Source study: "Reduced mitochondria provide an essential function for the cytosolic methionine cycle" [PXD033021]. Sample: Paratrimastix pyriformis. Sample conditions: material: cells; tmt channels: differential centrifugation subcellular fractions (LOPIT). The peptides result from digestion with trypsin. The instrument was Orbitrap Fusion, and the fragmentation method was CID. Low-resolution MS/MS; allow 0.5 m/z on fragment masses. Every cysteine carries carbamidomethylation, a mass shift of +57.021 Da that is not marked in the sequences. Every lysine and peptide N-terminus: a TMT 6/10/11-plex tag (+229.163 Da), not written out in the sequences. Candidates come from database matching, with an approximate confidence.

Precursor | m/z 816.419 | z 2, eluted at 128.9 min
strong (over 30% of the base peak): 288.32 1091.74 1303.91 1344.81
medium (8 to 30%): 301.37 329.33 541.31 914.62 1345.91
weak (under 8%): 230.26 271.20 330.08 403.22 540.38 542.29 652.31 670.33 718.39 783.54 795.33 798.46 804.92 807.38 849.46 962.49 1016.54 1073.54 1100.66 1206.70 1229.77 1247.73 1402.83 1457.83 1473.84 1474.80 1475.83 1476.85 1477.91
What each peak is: 288.32 (y2), 403.22 (y3), 718.39 (y5), 849.46 (y6), 962.49 (y7), 1091.74 (y8), 1303.91 (y10), 329.33 (b1), 541.31 (b3), 670.33 (b4), 783.54 (b5), 914.62 (b6), 1100.66 (b7), 1229.77 (b8), 1344.81 (b9), 1457.83 (b10), 1073.54 (y8-18), 301.37 (a1), 807.38 (prec-18(2+)), 542.29 (b3 iso1), 1345.91 (b9 iso1)
Proposed sequence: VPDELMWEDLR
Conf.: 0.99
Elemental formula: C70[13C]4H115N16[15N]O22S | Monoisotopic mass: 1630.8228 Da | Intensity explained: 90% | Bonds covered: 9 of 10 | Taxon: Paratrimastix pyriformis | Observed mass: 1630.823 Da